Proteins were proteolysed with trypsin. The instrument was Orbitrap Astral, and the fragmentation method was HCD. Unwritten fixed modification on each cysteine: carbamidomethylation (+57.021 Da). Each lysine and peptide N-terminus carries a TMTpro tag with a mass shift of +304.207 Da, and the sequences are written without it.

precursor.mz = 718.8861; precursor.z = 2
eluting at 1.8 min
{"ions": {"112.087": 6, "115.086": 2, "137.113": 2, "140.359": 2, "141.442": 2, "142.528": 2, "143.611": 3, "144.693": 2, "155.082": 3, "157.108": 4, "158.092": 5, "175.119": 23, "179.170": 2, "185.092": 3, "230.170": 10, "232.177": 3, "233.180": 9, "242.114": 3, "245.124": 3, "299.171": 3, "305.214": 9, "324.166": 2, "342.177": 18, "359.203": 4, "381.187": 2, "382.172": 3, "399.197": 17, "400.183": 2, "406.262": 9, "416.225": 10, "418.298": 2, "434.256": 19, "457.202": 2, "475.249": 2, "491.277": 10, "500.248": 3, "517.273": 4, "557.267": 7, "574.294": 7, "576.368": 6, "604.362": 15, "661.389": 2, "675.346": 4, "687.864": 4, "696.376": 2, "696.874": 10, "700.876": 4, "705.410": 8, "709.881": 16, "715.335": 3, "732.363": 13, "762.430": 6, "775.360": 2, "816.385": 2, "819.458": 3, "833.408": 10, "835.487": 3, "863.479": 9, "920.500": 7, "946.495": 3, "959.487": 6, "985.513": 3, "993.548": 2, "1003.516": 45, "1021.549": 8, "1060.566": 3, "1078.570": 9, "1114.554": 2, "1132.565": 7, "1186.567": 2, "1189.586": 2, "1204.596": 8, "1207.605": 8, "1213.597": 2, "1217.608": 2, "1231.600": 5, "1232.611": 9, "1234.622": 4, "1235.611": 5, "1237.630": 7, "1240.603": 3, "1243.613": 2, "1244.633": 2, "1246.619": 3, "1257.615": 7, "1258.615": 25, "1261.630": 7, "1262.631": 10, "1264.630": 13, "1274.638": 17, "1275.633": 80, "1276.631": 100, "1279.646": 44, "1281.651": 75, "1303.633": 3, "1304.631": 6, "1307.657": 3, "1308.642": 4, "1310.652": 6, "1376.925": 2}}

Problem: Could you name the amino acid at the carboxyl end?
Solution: It is arginine (R).

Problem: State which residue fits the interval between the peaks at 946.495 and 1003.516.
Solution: The two peaks differ by 57.021; this matches glycine (G), residue mass 57.021.

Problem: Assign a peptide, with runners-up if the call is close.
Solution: EGLTGTGTGPSR
Reliability: 0.99

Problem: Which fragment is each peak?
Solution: 1003.516 y11 | 175.119 y1 | 434.256 b1 | 342.177 y3-NH3 | 399.197 y4-NH3 | 709.881 precursor-H2O^2+ | 604.362 b3 | 732.363 y8 | 491.277 b2 | 833.408 y9 | 416.225 y4 | 406.262 a1 | 863.479 b6 | 305.214 tag ion | 1078.570 b9 | 705.410 b4 | 1021.549 b8 | 920.500 b7 | 557.267 y6-NH3 | 574.294 y6 | 576.368 a3 | 762.430 b5 | 112.087 immonium R-NH3 | 158.092 y1-NH3 | 517.273 y5 | 675.346 y7 | 157.108 y1-H2O | 359.203 y3 | 985.513 y11-H2O | 715.335 y8-NH3 | 500.248 y5-NH3 | 245.124 y2-NH3 | 242.114 internal GPS | 1060.566 b9-H2O | 946.495 y10 | 835.487 a6 | 816.385 y9-NH3 | 993.548 a8 | 1244.633 b11-H2O

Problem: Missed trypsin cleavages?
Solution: No missed cleavages.

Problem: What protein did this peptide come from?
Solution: DnaJ homolog subfamily B member 2 (DNAJB2, P25686), residues 71 to 82.

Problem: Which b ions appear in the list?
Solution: b1, b2, b3, b4, b5, b6, b7, b8 and b9.

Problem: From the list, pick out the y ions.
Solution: y1, y3, y4, y5, y6, y7, y8, y9, y10 and y11.